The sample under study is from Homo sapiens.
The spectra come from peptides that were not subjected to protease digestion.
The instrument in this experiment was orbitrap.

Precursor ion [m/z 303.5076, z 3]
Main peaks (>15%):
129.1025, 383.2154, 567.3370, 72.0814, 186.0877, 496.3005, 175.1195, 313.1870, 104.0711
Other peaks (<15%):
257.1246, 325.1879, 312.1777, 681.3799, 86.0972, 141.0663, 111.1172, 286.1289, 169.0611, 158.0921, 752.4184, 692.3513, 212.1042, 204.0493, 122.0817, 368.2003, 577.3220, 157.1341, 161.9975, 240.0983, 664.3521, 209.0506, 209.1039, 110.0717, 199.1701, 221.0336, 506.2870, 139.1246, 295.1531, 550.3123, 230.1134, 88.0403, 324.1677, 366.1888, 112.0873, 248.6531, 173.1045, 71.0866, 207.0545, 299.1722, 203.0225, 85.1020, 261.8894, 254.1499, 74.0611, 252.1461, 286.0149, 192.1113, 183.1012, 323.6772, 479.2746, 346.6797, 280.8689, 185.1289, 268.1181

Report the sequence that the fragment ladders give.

The precursor ion at m/z 303.5076 carries charge 3+, so its neutral mass is 907.501 Da.

In the y series, reading runs from the C-terminus and begins at water plus a proton (19.018):
y1 175.1195: +156.1017 = R
y2 312.1777: +137.0582 = H
y3 383.2154: +71.0377 = A
y4 496.3005: +113.0851 = L/I
y5 567.3370: +71.0365 = A
y6 681.3799: +114.0429 = N
y7 752.4184: +71.0385 = A
MH+ minus the last y ion: 156.09 = maybe R, or G + V; order not shown

What the steps support is (156.09 Da)ANALAHR; they leave the rest open. Mass does not tell L from I, so L stands for either.

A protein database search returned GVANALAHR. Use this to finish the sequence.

The gap of 156.09 is GV, calculated 156.090.
Its calculated mass is 907.499 Da, and the precursor gives 907.501.

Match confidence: secure
Labelled peaks: 72.0814 imm. V, 86.0972 imm. L/I, 110.0717 imm. H, 112.0873 imm. R-NH3, 129.1025 a2, 157.1341 int. AL-CO, 158.0921 y1-NH3, 175.1195 y1, 185.1289 int. AL, 186.0877 int. AN, 192.1113 y3++, 209.1039 int. AH, 248.6531 y4++, 257.1246 int. ANA, 295.1531 y2-NH3, 299.1722 int. NAL, 312.1777 y2, 324.1677 b4-H2O, 366.1888 y3-NH3, 368.2003 y7-NH3++, 383.2154 y3, 479.2746 y4-NH3, 496.3005 y4, 550.3123 y5-NH3, 567.3370 y5, 664.3521 y6-NH3, 681.3799 y6, 752.4184 y7